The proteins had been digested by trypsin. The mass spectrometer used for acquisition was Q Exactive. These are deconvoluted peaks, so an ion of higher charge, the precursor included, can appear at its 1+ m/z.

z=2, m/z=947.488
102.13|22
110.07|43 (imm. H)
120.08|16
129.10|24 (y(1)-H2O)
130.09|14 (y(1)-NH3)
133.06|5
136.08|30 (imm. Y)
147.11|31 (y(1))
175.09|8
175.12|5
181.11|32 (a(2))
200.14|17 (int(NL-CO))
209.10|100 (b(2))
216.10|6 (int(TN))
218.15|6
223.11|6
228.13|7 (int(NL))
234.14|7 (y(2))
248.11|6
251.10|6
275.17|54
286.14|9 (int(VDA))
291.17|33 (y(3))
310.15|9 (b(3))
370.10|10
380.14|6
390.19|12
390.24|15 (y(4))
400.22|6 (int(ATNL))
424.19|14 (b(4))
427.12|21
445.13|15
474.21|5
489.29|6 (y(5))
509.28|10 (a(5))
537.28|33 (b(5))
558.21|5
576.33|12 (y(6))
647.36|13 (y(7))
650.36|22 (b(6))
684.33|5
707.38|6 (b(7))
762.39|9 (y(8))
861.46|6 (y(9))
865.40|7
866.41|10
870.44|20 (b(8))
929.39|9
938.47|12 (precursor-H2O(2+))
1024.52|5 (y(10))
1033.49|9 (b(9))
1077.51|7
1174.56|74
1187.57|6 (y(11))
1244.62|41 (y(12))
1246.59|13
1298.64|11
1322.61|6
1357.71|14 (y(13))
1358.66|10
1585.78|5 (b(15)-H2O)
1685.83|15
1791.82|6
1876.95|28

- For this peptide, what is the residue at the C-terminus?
  It is lysine (K).

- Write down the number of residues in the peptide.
  Number of residues: 18.

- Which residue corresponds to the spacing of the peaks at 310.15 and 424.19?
  The separation is 114.04, consistent with asparagine (N) at residue mass 114.04.

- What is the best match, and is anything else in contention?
  HATNLLGYYVDASVVGSK
Probability: 99%

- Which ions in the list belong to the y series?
  y1, y2, y3, y4, y5, y6, y7, y8, y9, y10, y11, y12 and y13.

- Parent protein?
  Myomesin 2a (myom2a, E7EYE1), residues 606 to 623.